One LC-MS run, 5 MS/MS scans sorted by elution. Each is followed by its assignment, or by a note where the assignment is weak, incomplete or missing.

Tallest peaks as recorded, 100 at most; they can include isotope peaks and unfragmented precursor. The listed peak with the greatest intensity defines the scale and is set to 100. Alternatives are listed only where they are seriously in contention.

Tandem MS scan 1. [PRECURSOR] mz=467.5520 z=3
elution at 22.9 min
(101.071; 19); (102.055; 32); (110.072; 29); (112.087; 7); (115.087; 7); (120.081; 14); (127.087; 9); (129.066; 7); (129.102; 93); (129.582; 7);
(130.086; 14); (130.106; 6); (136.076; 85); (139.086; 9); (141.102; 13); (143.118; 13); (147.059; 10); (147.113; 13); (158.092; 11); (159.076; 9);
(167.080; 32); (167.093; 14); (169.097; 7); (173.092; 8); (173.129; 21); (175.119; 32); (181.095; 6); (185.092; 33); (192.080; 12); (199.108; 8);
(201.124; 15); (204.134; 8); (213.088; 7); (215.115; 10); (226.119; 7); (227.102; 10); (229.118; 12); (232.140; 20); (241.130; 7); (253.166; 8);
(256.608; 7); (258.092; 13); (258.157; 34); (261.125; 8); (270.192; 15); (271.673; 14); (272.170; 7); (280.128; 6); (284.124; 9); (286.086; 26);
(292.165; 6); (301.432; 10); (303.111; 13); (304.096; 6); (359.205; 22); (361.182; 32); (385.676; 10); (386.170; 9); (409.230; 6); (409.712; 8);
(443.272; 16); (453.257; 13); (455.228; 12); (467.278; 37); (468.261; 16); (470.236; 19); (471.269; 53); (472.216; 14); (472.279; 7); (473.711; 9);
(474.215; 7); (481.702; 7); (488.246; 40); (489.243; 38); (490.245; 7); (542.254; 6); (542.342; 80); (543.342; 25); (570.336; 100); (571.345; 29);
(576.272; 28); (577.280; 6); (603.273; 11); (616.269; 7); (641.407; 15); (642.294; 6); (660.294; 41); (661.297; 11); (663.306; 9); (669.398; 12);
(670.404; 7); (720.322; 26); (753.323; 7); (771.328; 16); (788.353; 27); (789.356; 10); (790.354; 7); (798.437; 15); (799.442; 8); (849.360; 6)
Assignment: YKYPEGSSQE(cam)R
Conf.: moderate
Other possibilities: nothing close
Fragment matches:
imm(Q)	101.071
imm(E)	102.055
imm(R-NH3)	112.087
imm(Y)	136.076
y1-NH3	158.092
y1	175.119
y2++	181.095
y4-NH3++	280.128
internal-PEG	284.124
b2	292.165
y2	361.182
b3	455.228
y3-NH3	472.216
y8++	473.711
y8++ isotope	474.215
y3	489.243
y3 isotope	490.245
y4	576.272
y4 isotope	577.280
y5	663.306
y6	720.322
y7	849.360

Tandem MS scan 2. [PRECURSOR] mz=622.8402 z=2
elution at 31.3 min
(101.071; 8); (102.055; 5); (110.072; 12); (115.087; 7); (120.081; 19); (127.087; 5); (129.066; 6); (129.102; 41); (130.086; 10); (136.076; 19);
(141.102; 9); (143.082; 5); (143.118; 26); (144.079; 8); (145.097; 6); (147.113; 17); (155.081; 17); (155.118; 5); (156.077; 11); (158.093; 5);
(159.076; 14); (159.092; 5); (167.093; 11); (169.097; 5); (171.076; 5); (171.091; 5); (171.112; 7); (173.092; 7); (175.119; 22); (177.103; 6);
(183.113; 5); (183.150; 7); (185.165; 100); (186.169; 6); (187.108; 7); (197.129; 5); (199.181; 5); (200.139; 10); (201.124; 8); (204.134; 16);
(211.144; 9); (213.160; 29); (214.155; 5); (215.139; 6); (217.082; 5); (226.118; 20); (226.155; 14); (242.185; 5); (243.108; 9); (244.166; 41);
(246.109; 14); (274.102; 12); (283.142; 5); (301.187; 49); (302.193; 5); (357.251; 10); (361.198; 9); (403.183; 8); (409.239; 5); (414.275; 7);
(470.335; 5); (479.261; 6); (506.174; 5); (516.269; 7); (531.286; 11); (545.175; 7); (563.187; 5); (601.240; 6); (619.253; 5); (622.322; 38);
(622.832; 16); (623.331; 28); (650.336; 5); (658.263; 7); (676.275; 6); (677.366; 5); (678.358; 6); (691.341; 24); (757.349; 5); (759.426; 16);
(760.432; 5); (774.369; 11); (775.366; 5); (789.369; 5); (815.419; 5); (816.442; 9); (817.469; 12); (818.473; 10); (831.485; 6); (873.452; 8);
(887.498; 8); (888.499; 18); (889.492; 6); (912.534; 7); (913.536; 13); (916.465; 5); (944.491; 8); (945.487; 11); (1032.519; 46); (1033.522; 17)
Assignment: LVSE(cam)SSDILPK
Conf.: moderate
Other possibilities: LVSESSD(cam)ILPK, very weak
The fragments leave the site open.
Fragment matches, taking the likeliest candidate:
y1-H2O	129.102
y1-NH3	130.086
y1	147.113
a2	185.165
a2 isotope	186.169
b2	213.160
y2-H2O	226.155
y2	244.166
y3	357.251
internal-SSDI	403.183
y4	470.335
y7	759.426
y7 isotope	760.432
y8	945.487
y9	1032.519
y9 isotope	1033.522

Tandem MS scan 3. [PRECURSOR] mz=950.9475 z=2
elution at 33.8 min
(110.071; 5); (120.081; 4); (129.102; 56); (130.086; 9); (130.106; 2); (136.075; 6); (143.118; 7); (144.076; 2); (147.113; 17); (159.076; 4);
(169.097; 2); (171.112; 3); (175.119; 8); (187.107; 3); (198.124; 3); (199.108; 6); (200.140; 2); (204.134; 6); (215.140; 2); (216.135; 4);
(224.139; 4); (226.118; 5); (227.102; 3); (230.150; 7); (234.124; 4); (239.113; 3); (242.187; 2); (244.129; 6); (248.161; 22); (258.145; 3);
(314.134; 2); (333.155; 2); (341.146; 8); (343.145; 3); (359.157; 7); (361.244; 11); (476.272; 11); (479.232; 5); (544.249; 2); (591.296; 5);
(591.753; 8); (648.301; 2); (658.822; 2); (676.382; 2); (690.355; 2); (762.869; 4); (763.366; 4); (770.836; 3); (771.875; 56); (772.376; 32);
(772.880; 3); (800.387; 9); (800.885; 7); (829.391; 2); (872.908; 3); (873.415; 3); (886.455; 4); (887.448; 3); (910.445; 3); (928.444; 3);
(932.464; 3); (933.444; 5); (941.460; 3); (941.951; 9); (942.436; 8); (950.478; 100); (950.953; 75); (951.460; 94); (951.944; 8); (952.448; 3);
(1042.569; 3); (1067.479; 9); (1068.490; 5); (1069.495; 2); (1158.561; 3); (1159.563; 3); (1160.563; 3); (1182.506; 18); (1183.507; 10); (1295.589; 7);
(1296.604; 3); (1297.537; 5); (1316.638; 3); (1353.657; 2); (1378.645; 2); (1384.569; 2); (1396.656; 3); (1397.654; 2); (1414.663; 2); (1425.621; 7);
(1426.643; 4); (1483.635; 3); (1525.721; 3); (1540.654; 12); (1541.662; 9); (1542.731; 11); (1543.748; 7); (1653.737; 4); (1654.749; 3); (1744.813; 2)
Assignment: (cam)-VSDPESYRGYVDDLTK
Conf.: strong
Other possibilities: nothing close
Fragment matches:
a1	129.102
y1-NH3	130.086
a1 isotope	130.106
imm(Y)	136.075
y1	147.113
internal-PE-CO	199.108
internal-LT	215.140
a2	216.135
b2-H2O	226.118
internal-PE	227.102
y2-H2O	230.150
b2	244.129
y2	248.161
internal-PES	314.134
b3-H2O	341.146
b3	359.157
y3	361.244
y4	476.272
y5	591.296
y11++	658.822
y6	690.355
y13-H2O++	762.869
y13-H2O++ isotope	763.366
b13++	770.836
y13++	771.875
y13++ isotope	772.376
y13++ 2nd isotope	772.880
y14++	829.391
y15++	872.908
y15++ isotope	873.415
y8	910.445
p-H2O++	941.951
p-NH3++	942.436
p++	950.953
p++ isotope	951.460
y11	1316.638
b12	1425.621
y13-NH3	1525.721
b13	1540.654
b13 isotope	1541.662
y13	1542.731
b14	1653.737
b14 isotope	1654.749
y15	1744.813

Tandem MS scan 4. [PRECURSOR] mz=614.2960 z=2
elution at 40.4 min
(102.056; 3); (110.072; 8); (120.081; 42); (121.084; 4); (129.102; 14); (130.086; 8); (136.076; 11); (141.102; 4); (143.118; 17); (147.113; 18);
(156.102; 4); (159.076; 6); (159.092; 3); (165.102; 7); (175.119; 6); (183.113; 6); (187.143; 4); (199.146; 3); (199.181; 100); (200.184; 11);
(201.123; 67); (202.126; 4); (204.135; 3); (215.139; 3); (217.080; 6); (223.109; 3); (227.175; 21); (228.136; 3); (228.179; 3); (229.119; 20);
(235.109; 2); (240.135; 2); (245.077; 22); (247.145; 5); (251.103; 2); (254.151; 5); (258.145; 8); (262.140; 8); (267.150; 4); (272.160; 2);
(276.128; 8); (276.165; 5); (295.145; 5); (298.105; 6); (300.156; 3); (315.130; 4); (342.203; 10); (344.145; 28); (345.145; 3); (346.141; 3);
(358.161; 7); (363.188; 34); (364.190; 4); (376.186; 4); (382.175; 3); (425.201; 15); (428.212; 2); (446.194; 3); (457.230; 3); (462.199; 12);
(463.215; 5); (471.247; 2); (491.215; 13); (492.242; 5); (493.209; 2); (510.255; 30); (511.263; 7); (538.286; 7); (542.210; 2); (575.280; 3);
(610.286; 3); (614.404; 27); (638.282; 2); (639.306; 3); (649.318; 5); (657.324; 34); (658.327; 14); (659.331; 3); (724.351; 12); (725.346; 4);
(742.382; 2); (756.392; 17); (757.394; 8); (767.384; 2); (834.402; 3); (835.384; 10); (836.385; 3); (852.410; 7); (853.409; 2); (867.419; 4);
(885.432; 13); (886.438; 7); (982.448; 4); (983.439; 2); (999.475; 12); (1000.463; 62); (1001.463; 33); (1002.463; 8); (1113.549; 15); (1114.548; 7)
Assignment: DIFQE(cam)IYDK
Conf.: strong
Other possibilities: nothing close
Fragment matches:
imm(F)	120.081
imm(F) isotope	121.084
y1-H2O	129.102
y1-NH3	130.086
imm(Y)	136.076
y1	147.113
a2	201.123
a2 isotope	202.126
b2	229.119
y2	262.140
b3	376.186
y3	425.201
internal-QE(cam)I	428.212
internal-FQE(cam)	462.199
internal-E(cam)IY	463.215
y4	538.286
internal-IFQE(cam)	575.280
y5	724.351
y6-H2O	834.402
y6-NH3	835.384
y6-NH3 isotope	836.385
y6	852.410
y6 isotope	853.409
y7-NH3	982.448
y7	999.475

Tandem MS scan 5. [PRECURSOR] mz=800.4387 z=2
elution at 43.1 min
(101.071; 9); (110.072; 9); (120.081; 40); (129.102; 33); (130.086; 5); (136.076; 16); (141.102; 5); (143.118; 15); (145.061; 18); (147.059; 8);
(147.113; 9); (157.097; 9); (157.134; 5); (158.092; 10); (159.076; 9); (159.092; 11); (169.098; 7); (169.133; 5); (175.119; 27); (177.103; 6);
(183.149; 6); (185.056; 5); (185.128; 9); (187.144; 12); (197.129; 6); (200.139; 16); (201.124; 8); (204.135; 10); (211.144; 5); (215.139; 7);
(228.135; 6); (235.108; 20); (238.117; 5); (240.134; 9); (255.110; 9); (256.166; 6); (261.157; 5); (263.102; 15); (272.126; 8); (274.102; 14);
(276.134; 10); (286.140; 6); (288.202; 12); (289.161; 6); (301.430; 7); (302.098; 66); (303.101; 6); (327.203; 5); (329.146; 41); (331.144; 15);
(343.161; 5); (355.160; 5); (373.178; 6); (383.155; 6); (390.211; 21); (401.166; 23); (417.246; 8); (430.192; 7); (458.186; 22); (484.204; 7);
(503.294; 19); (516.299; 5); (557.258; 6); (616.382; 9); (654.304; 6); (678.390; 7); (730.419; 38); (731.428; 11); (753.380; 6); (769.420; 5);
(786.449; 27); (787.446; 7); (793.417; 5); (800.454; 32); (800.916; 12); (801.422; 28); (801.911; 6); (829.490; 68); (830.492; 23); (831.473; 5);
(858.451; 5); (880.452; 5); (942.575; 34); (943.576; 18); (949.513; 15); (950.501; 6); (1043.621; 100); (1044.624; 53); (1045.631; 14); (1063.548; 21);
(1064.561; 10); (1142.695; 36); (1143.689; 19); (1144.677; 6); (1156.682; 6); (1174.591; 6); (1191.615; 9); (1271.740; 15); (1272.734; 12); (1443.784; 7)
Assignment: GVD(cam)EVTIVNILTNR
Conf.: moderate
Other possibilities: (cam)-GVDEVTIVNILTNR, very weak
The fragments leave the site open.
Fragment matches, taking the likeliest candidate:
a2	129.102
b2	157.097
y1-NH3	158.092
y1	175.119
internal-TI-CO	187.144
internal-TI-H2O	197.129
internal-NI-CO	200.139
internal-VT	201.124
internal-TI	215.139
internal-NI	228.135
internal-VD(cam)	272.126
internal-D(cam)E-CO	274.102
y2	289.161
internal-D(cam)E	302.098
internal-D(cam)E isotope	303.101
internal-IVN	327.203
b3	329.146
internal-VD(cam)E-H2O	383.155
y3	390.211
internal-VD(cam)E	401.166
a4	430.192
b4	458.186
y4	503.294
b5	557.258
y5	616.382
y6	730.419
y6 isotope	731.428
b7-H2O	753.380
y7	829.490
y7 isotope	830.492
y8	942.575
y8 isotope	943.576
y9	1043.621
y9 isotope	1044.624
y9 2nd isotope	1045.631
y10	1142.695
y10 isotope	1143.689
y11	1271.740
y11 isotope	1272.734
y12	1443.784

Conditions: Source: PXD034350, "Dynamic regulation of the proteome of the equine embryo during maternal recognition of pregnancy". Sample source (organism): Equus caballus. Embryo samples concentrated on 10K Amicon filters, short SDS-PAGE, in-gel reduction, alkylation, LysC and trypsin digestion; nano-LC on a 50 cm C18 EasySpray column coupled to a Q Exactive HF-X, data-dependent acquisition, MaxQuant analysis. Conditions of this sample: material: embryo (conceptus). The peptides result from digestion with trypsin. Peptide fragmentation: HCD.